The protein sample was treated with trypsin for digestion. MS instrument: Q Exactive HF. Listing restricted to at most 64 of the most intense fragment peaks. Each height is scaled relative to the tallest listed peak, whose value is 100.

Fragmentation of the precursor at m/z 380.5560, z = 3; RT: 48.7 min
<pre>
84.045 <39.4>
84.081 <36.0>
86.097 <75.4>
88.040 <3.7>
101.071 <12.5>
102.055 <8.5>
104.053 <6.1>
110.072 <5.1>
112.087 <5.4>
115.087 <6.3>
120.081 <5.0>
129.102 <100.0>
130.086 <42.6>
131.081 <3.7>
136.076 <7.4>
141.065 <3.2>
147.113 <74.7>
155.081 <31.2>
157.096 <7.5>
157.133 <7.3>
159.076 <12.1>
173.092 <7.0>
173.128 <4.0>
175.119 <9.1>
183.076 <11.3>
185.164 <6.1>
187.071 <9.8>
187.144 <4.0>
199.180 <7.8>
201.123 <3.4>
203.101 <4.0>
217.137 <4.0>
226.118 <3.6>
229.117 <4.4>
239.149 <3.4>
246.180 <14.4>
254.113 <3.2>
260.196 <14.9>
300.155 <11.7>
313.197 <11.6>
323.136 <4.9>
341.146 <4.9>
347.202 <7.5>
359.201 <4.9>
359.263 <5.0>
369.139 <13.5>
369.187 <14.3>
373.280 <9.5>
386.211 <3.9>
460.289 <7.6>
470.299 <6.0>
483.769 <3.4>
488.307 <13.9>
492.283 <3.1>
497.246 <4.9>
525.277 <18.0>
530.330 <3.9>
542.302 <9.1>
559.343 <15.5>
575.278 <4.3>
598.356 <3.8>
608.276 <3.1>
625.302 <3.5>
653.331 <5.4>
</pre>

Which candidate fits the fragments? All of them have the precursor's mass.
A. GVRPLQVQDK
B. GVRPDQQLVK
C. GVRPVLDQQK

The answer is GVRPDQQLVK, option B. Matched b and y ions per candidate: 4 for A, 8 for B and 4 for C.

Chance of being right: 99%
Ions assigned: {"147.113": "y1", "246.180": "y2", "359.263": "y3", "492.283": "y8^2", "157.096": "b2", "313.197": "b3", "525.277": "b5", "653.331": "b6", "130.086": "y1-NH3", "470.299": "y4-NH3", "598.356": "y5-NH3", "483.769": "y8-NH3^2", "129.102": "a2", "341.146": "internal PDQ", "369.187": "internal RPD", "497.246": "internal RPDQ", "84.045": "Q-NH3 immonium", "84.081": "K-NH3 immonium", "86.097": "L/I immonium", "88.040": "D immonium", "101.071": "Q immonium", "112.087": "R-NH3 immonium"}